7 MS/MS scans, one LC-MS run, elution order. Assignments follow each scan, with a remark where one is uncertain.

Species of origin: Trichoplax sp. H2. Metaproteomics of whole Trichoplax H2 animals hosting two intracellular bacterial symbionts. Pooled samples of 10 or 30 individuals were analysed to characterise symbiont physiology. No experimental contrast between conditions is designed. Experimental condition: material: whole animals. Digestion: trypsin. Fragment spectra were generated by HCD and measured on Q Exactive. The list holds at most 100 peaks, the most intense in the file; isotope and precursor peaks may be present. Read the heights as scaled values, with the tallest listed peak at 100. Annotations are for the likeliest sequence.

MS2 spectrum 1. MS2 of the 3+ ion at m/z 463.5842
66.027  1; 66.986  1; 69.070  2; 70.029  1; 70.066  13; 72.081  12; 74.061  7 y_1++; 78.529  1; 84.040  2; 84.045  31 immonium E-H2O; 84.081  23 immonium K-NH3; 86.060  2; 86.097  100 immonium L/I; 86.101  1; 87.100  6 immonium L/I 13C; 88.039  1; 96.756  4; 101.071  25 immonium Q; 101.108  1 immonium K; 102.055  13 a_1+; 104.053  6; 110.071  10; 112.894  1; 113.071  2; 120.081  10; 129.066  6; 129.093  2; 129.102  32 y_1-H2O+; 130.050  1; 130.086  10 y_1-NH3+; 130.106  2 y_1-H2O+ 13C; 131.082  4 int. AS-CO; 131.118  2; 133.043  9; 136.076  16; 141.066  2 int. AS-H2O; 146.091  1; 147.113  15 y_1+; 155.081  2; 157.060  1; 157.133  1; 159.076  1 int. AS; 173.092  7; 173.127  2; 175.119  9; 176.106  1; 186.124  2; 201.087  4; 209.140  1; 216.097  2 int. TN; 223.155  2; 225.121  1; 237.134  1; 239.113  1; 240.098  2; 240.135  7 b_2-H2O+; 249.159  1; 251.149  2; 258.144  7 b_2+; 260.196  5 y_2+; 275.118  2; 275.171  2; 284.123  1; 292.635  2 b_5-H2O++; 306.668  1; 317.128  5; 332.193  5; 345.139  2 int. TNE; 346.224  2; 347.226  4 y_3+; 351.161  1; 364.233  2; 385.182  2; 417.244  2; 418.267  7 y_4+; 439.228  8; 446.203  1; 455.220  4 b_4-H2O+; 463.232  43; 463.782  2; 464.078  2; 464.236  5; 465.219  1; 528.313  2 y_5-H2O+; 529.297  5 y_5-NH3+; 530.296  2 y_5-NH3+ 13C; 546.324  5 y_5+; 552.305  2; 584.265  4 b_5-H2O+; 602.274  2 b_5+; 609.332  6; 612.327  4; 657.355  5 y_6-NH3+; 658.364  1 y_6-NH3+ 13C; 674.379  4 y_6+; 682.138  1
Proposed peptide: EKTNELQQASLK
Certainty: very strong
Formula: C58H101N17O22
Calculated monoisotopic mass: 1387.7307 Da
Bond coverage: 8 of 11
Residues the ladder does not order: E1-K2, T3-E5

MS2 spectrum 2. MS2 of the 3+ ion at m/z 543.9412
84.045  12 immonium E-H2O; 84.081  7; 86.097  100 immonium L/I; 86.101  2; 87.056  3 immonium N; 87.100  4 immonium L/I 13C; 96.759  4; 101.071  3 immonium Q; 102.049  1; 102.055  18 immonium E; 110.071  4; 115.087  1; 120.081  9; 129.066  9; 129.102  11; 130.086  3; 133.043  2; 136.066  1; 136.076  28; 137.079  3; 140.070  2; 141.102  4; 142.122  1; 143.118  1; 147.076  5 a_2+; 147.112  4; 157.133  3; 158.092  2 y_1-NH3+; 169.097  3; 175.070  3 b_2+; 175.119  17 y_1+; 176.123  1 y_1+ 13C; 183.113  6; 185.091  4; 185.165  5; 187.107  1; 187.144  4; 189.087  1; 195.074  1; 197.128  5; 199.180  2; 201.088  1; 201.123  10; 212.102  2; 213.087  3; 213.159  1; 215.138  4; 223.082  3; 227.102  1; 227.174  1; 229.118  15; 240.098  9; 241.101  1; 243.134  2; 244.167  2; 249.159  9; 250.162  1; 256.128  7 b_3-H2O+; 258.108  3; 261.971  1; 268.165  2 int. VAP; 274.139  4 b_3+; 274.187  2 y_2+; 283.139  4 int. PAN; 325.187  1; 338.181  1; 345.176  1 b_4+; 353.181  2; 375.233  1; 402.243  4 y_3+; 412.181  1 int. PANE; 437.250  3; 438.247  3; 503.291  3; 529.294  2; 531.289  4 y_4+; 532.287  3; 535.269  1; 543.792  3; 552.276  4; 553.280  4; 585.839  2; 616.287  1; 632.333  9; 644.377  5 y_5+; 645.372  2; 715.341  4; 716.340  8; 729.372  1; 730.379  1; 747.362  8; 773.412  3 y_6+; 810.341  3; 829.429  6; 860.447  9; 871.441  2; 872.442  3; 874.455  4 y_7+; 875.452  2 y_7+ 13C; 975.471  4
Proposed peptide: SSVAPANETELEQVR
Certainty: very strong
Formula: C67H112N20O27
Calculated monoisotopic mass: 1628.8006 Da
Bond coverage: 10 of 14
Residues the ladder does not order: P5-E8

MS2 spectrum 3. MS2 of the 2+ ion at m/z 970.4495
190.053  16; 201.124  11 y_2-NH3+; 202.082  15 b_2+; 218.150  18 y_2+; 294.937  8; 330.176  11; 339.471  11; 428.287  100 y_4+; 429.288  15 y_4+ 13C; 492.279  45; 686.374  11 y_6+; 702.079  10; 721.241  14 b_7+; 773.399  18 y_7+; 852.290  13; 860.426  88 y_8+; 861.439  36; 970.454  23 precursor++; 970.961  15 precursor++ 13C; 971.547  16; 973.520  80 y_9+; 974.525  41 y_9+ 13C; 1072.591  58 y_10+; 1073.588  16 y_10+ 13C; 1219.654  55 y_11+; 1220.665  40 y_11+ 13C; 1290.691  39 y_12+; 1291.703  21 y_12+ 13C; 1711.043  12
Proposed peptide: NSGDM(ox)EAFVISSEEPIAK
Certainty: very strong
Formula: C82H130N20O32S
Calculated monoisotopic mass: 1938.8881 Da
Bond coverage: 10 of 17
Residues the ladder does not order: N1-S2, G3-E6, P15-I16, A17-K18

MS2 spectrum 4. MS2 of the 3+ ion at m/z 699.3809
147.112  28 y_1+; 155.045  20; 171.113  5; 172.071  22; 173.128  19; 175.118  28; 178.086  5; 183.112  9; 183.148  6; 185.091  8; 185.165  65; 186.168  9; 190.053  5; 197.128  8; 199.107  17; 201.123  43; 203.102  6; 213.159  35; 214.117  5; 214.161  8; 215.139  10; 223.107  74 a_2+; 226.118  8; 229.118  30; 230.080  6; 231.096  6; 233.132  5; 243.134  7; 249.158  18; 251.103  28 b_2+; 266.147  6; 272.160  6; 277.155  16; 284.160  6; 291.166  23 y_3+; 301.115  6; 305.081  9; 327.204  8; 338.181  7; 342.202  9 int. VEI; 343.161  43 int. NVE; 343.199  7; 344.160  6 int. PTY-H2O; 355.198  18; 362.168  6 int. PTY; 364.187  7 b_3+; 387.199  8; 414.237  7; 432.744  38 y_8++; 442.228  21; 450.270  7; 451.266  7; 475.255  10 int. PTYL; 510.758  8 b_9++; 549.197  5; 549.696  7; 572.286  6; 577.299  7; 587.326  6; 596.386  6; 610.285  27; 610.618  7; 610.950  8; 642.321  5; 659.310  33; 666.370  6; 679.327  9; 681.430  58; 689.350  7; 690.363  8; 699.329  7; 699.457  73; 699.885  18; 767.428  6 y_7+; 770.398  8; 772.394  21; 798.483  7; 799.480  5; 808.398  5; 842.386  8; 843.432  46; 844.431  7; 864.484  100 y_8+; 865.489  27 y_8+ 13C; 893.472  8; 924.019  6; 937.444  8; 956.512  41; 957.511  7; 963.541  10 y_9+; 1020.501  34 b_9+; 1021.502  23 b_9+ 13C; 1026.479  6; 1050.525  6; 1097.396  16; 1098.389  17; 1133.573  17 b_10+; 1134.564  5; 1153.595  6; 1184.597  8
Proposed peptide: SYLADKNVEIVPTYLVGSK
Certainty: very strong
Formula: C96H154N22O30
Calculated monoisotopic mass: 2095.1201 Da
Bond coverage: 8 of 18
Residues the ladder does not order: S1-Y2, A4-E9, T13-V16, G17-S18

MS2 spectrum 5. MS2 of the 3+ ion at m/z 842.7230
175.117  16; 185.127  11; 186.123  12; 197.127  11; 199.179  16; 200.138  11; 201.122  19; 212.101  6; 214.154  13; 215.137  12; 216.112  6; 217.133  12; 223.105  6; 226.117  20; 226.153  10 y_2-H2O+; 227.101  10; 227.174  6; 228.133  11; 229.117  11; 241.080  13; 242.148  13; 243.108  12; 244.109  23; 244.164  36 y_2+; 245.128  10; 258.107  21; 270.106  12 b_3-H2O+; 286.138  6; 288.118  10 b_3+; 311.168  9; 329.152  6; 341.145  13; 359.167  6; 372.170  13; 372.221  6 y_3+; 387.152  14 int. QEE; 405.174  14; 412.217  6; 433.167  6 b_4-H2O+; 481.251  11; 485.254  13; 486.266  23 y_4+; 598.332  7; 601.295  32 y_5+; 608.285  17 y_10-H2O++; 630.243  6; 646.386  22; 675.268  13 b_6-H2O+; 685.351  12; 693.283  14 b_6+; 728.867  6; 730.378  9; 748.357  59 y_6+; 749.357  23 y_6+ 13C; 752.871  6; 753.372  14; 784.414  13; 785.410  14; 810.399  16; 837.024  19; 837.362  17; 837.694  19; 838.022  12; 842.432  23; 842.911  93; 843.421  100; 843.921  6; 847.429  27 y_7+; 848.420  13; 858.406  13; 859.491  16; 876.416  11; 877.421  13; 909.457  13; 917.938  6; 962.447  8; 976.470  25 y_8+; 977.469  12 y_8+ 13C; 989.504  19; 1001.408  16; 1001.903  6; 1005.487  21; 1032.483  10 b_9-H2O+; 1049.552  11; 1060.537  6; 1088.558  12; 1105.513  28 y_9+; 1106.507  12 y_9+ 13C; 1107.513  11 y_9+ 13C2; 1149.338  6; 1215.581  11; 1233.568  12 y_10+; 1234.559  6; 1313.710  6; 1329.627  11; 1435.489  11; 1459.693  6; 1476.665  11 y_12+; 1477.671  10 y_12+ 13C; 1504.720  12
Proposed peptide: EASYQNPFIGWQEEVFDNQPK
Certainty: very strong
Formula: C115H160N28O37
Calculated monoisotopic mass: 2525.1499 Da
Bond coverage: 12 of 20
Residues the ladder does not order: E1-S3, Y4-N6, P7-I9, G10-W11, P20-K21

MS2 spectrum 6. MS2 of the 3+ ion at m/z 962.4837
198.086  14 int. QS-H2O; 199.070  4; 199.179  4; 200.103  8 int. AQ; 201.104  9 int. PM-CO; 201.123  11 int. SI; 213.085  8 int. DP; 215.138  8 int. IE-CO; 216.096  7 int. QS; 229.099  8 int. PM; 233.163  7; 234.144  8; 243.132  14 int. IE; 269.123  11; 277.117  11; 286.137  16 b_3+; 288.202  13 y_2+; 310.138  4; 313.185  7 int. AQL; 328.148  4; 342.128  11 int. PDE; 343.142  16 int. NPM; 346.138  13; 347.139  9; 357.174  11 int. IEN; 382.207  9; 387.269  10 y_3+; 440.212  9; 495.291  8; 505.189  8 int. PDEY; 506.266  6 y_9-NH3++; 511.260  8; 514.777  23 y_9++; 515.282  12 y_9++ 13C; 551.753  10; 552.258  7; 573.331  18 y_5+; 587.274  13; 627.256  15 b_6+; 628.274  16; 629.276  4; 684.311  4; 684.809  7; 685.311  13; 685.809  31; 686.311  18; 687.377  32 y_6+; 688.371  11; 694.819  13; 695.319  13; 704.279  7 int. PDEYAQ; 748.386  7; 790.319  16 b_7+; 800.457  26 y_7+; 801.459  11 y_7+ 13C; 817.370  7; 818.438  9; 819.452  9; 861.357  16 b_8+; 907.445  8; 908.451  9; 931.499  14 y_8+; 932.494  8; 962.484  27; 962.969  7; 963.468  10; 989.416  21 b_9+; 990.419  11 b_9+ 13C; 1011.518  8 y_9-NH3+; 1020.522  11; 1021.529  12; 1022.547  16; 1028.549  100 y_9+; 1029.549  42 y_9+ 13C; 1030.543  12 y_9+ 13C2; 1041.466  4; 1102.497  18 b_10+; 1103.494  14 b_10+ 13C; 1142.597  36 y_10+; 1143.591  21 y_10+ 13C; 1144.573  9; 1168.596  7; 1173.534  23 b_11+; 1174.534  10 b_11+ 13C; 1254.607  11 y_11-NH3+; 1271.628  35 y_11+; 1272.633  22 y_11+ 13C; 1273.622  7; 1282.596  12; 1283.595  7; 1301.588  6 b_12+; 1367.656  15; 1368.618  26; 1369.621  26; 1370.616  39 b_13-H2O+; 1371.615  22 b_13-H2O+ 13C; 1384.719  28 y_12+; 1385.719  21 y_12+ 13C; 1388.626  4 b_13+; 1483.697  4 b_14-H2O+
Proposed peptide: LGDPDEYAQLAQSIIENPMLNGEVIR
Certainty: very strong
Formula: C125H201N33O43S
Calculated monoisotopic mass: 2884.4277 Da
Bond coverage: 19 of 25
Residues the ladder does not order: L1-D3, P4-E6, G22-E23, I25-R26

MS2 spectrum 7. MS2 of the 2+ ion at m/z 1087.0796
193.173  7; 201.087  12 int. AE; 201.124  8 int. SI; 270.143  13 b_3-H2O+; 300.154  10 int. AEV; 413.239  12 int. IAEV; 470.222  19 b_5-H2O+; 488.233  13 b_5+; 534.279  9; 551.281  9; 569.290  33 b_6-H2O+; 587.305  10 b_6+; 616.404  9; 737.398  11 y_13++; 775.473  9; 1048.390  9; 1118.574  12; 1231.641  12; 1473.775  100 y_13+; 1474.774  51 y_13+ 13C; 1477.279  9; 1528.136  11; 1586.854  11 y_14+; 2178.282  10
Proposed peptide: SSIAEVLPGVYQAFELILHS
Certainty: weak